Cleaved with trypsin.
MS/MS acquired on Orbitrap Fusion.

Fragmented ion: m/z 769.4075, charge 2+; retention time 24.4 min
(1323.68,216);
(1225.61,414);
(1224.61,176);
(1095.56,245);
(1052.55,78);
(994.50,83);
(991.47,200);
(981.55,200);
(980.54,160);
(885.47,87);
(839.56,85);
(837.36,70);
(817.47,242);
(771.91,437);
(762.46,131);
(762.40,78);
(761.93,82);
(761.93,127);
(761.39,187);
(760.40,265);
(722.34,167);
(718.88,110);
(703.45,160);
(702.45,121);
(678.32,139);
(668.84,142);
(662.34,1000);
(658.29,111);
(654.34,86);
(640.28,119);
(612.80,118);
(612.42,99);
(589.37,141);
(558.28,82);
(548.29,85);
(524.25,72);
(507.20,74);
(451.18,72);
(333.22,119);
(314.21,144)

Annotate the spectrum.
333.22 [y3] | 589.37 [y5] | 702.45 [y6] | 817.47 [y7] | 980.54 [y8] | 1095.56 [y9] | 548.29 [y9++] | 1224.61 [y10] | 612.80 [y10++] | 1323.68 [y11] | 662.34 [y11++] | 718.88 [y12++] | 314.21 [b3] | 558.28 [b5] | 760.40 [prec-H2O++]

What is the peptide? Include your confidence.
* TIVEDYDLKQVSK (99%)